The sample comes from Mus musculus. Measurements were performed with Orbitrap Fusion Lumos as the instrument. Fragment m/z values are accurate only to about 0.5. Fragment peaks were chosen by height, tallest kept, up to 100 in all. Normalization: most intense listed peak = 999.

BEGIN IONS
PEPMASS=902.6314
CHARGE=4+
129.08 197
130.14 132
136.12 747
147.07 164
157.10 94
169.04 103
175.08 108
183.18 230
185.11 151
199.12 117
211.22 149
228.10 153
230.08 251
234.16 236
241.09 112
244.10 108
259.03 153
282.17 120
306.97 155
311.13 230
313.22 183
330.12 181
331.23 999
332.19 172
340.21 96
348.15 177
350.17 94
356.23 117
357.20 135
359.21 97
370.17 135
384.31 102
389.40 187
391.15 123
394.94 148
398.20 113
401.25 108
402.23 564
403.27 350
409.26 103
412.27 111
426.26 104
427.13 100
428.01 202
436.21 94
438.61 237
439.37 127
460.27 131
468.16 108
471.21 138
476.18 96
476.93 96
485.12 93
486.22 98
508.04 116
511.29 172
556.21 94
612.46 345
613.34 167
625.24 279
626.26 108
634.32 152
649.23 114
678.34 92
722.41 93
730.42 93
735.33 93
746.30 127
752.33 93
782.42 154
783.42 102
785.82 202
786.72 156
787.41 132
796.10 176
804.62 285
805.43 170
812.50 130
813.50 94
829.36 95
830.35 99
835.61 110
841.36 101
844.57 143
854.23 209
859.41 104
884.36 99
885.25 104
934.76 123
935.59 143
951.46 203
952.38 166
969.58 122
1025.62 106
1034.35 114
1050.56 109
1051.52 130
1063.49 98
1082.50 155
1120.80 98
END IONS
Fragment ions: no assignments
Suggested sequence: unknown
Precursor neutral mass: 3606.496 Da